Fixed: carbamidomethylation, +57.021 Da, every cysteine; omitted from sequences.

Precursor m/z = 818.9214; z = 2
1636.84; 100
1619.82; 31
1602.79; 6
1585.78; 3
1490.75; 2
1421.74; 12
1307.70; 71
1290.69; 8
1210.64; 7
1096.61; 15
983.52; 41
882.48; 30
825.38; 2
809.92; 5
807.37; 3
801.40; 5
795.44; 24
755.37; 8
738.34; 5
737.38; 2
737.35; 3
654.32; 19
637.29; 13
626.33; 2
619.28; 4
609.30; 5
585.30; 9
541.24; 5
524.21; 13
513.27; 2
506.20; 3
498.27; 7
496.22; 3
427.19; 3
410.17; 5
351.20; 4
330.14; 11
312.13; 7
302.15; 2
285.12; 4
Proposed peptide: AGSNPNLTSPLSFGFK (confidence 99%)
PTMs: none
Elemental formula: C74H113N19O23
Calculated mass: 1635.8257 Da
Precursor mass error: +1.6 ppm
Matched intensity: 86%
Bond coverage: 10 of 15
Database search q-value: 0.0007
Cleavage: one end was not made by the enzyme
Assignments: 302.15 -> a4, 312.13 -> b4-H2O, 330.14 -> b4, 351.20 -> y3, 410.17 -> b5-NH3, 427.19 -> b5, 498.27 -> y4, 513.27 -> internal PNLTS, 524.21 -> b6-NH3, 541.24 -> b6, 585.30 -> y5, 626.33 -> a7, 637.29 -> b7-NH3, 654.32 -> b7, 737.35 -> b8-H2O, 738.34 -> b8-NH3, 755.37 -> b8, 795.44 -> y7, 809.92 -> precursor-H2O++, 825.38 -> b9-NH3, 882.48 -> y8, 983.52 -> y9, 1096.61 -> y10, 1210.64 -> y11, 1290.69 -> y12-NH3, 1307.70 -> y12, 1421.74 -> y13, 1636.84 -> precursor

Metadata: The sample material stems from Flavobacterium johnsoniae. The study asks what the TamA-like lipoprotein TamL does in the Bacteroidota Flavobacterium johnsoniae, using an IPTG-controlled TamL depletion strain. Cells were grown with IPTG (TamL expressed) or without it (TamL depleted), and outer membrane fractions and outer membrane vesicles were compared by label-free proteomics, with lipidomics and pull-downs as further analyses. Recorded for this sample: medium: CYE medium. Digestion enzyme: trypsin. Data were collected on timsTOF Pro.